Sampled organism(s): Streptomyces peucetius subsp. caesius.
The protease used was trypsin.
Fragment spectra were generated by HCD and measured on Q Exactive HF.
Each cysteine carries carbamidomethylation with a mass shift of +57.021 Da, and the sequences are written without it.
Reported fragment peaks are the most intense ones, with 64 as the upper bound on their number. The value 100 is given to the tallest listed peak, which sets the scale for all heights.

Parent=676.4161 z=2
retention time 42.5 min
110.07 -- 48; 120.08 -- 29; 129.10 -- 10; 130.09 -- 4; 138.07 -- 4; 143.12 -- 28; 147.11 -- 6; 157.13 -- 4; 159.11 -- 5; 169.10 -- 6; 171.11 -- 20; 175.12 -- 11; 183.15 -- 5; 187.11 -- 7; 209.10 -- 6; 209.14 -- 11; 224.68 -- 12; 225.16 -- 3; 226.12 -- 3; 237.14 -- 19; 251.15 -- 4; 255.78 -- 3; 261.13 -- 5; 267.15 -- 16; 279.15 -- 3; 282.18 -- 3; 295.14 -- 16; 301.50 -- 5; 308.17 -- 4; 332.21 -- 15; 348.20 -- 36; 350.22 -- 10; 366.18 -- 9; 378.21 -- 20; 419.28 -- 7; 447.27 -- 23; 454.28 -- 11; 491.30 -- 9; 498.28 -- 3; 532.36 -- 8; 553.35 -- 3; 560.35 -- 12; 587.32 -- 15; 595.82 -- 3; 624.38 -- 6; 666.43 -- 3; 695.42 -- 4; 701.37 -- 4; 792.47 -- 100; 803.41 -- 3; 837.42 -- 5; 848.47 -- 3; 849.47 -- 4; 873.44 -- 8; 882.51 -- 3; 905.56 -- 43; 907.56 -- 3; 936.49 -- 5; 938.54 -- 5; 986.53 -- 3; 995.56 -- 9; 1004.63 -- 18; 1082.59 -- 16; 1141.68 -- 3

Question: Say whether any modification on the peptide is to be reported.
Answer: No, nothing to report.

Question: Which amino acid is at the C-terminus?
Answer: It is arginine (R).

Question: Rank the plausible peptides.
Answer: PLHVLPAPAPALR, very high

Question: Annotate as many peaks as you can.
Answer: {"110.07": "immonium H", "169.10": "internal PA", "175.12": "y(1)", "183.15": "a(2)", "209.14": "internal HV-CO", "237.14": "internal HV", "251.15": "internal LH", "282.18": "internal LPA", "348.20": "b(3)", "350.22": "internal LHV", "419.28": "a(4)", "447.27": "b(4)", "532.36": "a(5)", "560.35": "b(5)", "624.38": "y(6)", "695.42": "y(7)", "792.47": "y(8)", "905.56": "y(9)", "1004.63": "y(10)", "1141.68": "y(11)"}

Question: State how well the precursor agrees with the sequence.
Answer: Using the theoretical m/z of 676.4141, one obtains an error of +3.0 ppm.

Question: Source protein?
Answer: Secreted protein (OGH68_05540, A0ABY6I5F4), residues 2 to 14.